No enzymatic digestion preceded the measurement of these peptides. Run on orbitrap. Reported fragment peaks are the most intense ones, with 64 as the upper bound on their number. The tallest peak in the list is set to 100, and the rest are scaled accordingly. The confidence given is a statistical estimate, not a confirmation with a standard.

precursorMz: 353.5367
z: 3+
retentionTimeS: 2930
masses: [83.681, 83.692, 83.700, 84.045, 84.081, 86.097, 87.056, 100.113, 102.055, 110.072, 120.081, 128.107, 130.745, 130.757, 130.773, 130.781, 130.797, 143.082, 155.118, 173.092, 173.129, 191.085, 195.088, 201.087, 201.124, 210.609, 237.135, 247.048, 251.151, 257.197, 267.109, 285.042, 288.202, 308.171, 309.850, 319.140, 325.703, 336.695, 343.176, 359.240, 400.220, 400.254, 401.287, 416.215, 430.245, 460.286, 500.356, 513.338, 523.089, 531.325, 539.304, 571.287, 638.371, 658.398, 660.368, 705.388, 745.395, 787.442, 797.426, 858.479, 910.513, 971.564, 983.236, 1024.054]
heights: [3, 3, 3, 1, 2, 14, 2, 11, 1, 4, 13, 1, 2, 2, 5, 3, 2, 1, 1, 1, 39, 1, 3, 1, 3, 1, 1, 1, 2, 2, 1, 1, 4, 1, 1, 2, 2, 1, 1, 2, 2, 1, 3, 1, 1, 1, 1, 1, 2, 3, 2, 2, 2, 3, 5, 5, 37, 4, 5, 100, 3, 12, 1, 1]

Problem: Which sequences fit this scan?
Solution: {"SLAERVDRL": "95%"}

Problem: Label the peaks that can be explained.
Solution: 84.045 [imm(E-H2O)], 86.097 [imm(L/I)], 102.055 [imm(E)], 173.092 [internal AE-CO], 173.129 [a2+], 201.087 [internal AE], 201.124 [b2+], 288.202 [y2+], 658.398 [y5+], 787.442 [y6+], 858.479 [y7+], 971.564 [y8+]

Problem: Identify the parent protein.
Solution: Actin-binding protein WASF2 (WASF2, Q9Y6W5), residues 67 to 75.

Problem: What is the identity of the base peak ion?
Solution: Assignment for m/z 858.479: y7+, i.e. the last 7 residues (AERVDRL), charge 1+.

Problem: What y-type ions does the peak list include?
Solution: y2, y5, y6, y7 and y8.

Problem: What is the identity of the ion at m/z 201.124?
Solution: For m/z 201.124, the assignment is b2+: the first 2 residues (SL), charge 1+.